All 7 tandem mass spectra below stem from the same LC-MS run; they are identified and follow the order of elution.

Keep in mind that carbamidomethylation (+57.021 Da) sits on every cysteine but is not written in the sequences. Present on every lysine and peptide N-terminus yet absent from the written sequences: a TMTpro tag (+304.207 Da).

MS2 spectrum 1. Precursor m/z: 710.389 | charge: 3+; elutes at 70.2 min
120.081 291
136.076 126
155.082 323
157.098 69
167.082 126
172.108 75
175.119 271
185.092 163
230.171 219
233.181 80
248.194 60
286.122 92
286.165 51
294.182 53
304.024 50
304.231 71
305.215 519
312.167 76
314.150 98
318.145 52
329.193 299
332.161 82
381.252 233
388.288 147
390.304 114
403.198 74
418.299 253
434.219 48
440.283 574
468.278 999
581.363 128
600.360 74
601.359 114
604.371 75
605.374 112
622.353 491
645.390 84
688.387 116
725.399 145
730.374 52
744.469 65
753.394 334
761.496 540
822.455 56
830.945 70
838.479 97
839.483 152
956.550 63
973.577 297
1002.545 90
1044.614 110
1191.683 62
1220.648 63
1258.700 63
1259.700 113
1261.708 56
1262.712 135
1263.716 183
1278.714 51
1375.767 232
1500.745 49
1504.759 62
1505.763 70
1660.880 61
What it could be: {"YPGMPSFAPDKPGR at M+1": 0.99}
Peak assignments: immonium F = 120.081 | immonium Y = 136.076 | internal PG = 155.082 | internal PS-CO = 157.098 | internal PS-H2O = 167.082 | y1 = 175.119 | internal PS = 185.092 | internal PGM = 286.122 | intact tag = 305.215 | y3-NH3 = 312.167 | internal PSF-H2O = 314.150 | y3 = 329.193 | internal PSF = 332.161 | y4 2+ = 381.252 | internal PSFA = 403.198 | a1 = 440.283 | b1 = 468.278 | b3 = 622.353 | internal PDK = 645.390 | y10 2+ = 688.387 | a4 = 725.399 | y4-NH3 = 744.469 | b4 = 753.394 | y4 = 761.496 | y13 2+ = 830.945 | y6-NH3 = 956.550 | y6 = 973.577 | y7 = 1044.614 | y8 = 1191.683 | y9 = 1278.714 | y10 = 1375.767 | y13 = 1660.880

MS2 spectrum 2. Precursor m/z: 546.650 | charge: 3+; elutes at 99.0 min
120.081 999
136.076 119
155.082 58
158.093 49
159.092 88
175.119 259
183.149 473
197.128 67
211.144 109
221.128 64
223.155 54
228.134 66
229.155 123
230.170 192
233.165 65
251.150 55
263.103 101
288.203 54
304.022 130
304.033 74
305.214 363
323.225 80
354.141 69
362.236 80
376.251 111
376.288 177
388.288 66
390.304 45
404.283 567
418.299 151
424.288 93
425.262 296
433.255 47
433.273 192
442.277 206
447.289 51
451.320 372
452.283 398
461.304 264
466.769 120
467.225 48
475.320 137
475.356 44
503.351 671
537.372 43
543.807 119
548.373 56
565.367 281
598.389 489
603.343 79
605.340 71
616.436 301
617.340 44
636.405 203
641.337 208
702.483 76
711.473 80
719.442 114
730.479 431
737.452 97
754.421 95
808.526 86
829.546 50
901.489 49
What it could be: {"FIATFITDHIR": 0.99}
Peak assignments: immonium F = 120.081 | y1-NH3 = 158.093 | y1 = 175.119 | y2 = 288.203 | intact tag = 305.214 | internal TDH = 354.141 | a1 = 424.288 | y3 = 425.262 | b1 = 452.283 | internal ITDH = 467.225 | a2 = 537.372 | b2 = 565.367 | b3 = 636.405 | y5 = 641.337 | b4-H2O = 719.442 | b4 = 737.452 | y6 = 754.421 | y7 = 901.489

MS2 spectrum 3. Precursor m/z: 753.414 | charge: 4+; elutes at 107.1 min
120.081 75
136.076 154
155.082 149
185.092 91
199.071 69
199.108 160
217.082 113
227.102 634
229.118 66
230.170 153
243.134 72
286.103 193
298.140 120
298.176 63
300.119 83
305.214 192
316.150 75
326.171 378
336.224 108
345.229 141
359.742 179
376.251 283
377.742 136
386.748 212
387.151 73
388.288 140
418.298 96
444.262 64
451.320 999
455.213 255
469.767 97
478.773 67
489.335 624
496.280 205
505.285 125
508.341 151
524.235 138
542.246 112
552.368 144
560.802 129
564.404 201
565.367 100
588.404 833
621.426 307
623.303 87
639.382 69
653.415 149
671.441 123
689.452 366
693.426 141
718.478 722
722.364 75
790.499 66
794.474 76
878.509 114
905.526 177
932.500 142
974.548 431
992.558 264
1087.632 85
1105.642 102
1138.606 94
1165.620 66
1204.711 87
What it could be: {"AIVTTDSLVPEVESVASECPGLK at M+1": 0.99}
Peak assignments: internal PG = 155.082 | internal TD-H2O = 199.071 | internal PE-CO = 199.108 | internal TD = 217.082 | internal PE = 227.102 | internal EV = 229.118 | internal DSL-H2O = 298.140 | intact tag = 305.214 | internal DSL = 316.150 | internal VPE = 326.171 | y4 2+ = 359.742 | b1 = 376.251 | y1 = 451.320 | internal PEVE = 455.213 | b2 = 489.335 | internal PEVES = 542.246 | y2 = 564.404 | b3 = 588.404 | y3 = 621.426 | b4-H2O = 671.441 | b4 = 689.452 | y4 = 718.478 | b5 = 790.499 | y5 = 878.509 | b6 = 905.526 | b7-H2O = 974.548 | b7 = 992.558 | b8-H2O = 1087.632 | b8 = 1105.642 | y8 = 1165.620 | b9 = 1204.711

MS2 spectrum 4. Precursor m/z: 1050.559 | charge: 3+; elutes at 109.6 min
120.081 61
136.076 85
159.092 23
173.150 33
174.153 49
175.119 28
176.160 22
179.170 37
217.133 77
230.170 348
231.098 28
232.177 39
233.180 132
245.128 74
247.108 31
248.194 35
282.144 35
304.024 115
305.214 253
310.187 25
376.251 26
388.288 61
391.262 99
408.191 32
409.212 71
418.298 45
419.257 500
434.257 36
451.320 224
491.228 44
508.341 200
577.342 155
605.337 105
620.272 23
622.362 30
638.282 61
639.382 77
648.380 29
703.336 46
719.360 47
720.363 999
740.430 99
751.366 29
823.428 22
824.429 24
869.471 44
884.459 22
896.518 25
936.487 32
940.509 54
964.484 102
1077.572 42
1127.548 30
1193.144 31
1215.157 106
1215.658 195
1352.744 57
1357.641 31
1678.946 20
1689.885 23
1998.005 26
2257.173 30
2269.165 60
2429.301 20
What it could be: {"NWDPFYTEILGRPTTLAETMGK at M+1": 0.99}
Peak assignments: immonium F = 120.081 | immonium Y = 136.076 | immonium W = 159.092 | internal PF-CO = 217.133 | internal TE = 231.098 | internal PF = 245.128 | intact tag = 305.214 | a1 = 391.262 | internal PFY = 408.191 | b1 = 419.257 | y1 = 451.320 | y2 = 508.341 | a2 = 577.342 | b2 = 605.337 | internal PFYTE = 638.282 | y3 = 639.382 | b3-NH3 = 703.336 | b3 = 720.363 | y4 = 740.430 | internal PFYTEI = 751.366 | y5 = 869.471 | y14 2+ = 896.518 | a5 = 936.487 | y6 = 940.509 | b5 = 964.484 | b6 = 1127.548 | y19 2+ = 1215.157 | y19 2+ M+1 = 1215.658 | y10 = 1352.744 | b8 = 1357.641 | y13 = 1678.946 | y19 = 2429.301

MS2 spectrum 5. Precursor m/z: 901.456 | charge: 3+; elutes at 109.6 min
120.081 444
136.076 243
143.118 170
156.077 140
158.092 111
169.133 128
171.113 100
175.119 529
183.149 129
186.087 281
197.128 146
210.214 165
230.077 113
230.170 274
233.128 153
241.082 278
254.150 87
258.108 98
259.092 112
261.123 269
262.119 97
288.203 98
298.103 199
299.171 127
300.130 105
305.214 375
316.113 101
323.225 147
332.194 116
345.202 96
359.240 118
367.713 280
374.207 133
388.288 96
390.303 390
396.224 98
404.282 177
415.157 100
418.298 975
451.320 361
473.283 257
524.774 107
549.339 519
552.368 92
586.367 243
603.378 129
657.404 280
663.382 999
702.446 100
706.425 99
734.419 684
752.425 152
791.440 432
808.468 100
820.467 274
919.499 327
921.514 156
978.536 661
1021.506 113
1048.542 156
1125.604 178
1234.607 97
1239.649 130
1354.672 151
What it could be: {"IMNAGQEEGIDNFGTYALNALR at M+1": 0.99}
Peak assignments: immonium F = 120.081 | immonium Y = 136.076 | internal GI-CO = 143.118 | y1-NH3 = 158.092 | internal GI = 171.113 | y1 = 175.119 | internal NA = 186.087 | internal DN = 230.077 | internal EE-H2O = 241.082 | internal QE = 258.108 | internal EE = 259.092 | internal NF = 262.119 | y2 = 288.203 | internal EEG-H2O = 298.103 | internal ALN = 299.171 | intact tag = 305.214 | internal EEG = 316.113 | y3 = 359.240 | a1 = 390.303 | b1 = 418.298 | y4 = 473.283 | b2 = 549.339 | y5 = 586.367 | y6 = 657.404 | b3 = 663.382 | a4 = 706.425 | b4 = 734.419 | b5 = 791.440 | y7 = 820.467 | b6 = 919.499 | y8 = 921.514 | y9 = 978.536 | b7 = 1048.542 | y10 = 1125.604 | b9 = 1234.607 | y11 = 1239.649 | y12 = 1354.672

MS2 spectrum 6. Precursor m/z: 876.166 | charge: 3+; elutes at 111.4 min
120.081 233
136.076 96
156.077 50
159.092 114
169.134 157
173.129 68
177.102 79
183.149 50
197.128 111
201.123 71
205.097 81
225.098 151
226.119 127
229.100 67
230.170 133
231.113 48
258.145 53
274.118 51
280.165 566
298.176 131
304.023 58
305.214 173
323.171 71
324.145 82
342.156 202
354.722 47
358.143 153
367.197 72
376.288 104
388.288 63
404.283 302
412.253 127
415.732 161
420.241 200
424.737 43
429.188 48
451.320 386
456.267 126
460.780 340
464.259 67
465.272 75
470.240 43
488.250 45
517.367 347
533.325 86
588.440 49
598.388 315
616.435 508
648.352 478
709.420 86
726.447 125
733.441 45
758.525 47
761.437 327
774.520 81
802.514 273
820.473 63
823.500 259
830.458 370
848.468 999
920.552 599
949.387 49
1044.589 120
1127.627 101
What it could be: {"DIDLSPVTVGFGSIPPQFK at M+1": 0.99}
Peak assignments: immonium F = 120.081 | internal PV-CO = 169.134 | internal LS-CO = 173.129 | internal GF-CO = 177.102 | internal PV = 197.128 | internal LS = 201.123 | internal GF = 205.097 | internal PQ = 226.119 | internal TVG = 258.145 | internal LSP-H2O = 280.165 | internal LSP = 298.176 | intact tag = 305.214 | internal PPQ = 323.171 | y4 2+ = 412.253 | b1 = 420.241 | y1 = 451.320 | y5 2+ = 460.780 | internal PPQF = 470.240 | b2 = 533.325 | y2 = 598.388 | b3 = 648.352 | y3-NH3 = 709.420 | y3 = 726.447 | a4 = 733.441 | b4 = 761.437 | a5 = 820.473 | y4 = 823.500 | b5-H2O = 830.458 | b5 = 848.468 | y5 = 920.552 | b7 = 1044.589 | b8-H2O = 1127.627

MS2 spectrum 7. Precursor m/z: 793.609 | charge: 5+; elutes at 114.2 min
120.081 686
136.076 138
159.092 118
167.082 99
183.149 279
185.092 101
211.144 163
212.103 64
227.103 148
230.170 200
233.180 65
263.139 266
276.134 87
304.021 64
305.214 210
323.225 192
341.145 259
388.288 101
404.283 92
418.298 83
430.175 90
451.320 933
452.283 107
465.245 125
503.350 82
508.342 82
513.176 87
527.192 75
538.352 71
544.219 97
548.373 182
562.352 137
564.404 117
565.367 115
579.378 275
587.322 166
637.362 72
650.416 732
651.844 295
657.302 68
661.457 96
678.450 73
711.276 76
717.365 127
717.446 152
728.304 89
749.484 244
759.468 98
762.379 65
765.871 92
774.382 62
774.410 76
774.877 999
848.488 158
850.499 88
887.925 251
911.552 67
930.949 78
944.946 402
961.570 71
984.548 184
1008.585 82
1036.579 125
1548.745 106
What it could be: {"FILDGWHEMDPENPLFQPSPSMNNLVAQK at M+1": 0.98}
Peak assignments: immonium F = 120.081 | immonium W = 159.092 | internal PS-H2O = 167.082 | internal PL-CO = 183.149 | internal PS = 185.092 | internal PL = 211.144 | internal NP = 212.103 | internal PE = 227.103 | internal FQ = 276.134 | intact tag = 305.214 | internal PEN = 341.145 | internal PSMN = 430.175 | y1 = 451.320 | b1 = 452.283 | internal HEMD = 513.176 | internal PSMNN = 544.219 | y2-NH3 = 562.352 | b2 = 565.367 | y2 = 579.378 | b7 2+ = 587.322 | y3 = 650.416 | b8 2+ = 651.844 | internal PSMNNL = 657.302 | b3 = 678.450 | b9 2+ = 717.365 | y4 = 749.484 | b10-H2O 2+ = 765.871 | b10 2+ = 774.877 | b5 = 850.499 | b12 2+ = 887.925 | b13 2+ = 944.946 | a6 = 1008.585 | b6 = 1036.579 | b10 = 1548.745

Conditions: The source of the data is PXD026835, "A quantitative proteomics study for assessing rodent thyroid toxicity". The sample derives from Rattus norvegicus. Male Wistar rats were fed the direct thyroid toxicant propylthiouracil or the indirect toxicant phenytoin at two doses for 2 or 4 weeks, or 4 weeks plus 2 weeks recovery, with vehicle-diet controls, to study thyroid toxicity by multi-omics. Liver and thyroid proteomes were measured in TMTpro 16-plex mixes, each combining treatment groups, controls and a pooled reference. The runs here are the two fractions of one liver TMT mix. Experimental condition: strain: Wistar (RjHan:WI), male; material: liver; fraction: 1. Proteolysis was carried out with trypsin. Data were collected with HCD fragmentation on Q Exactive HF.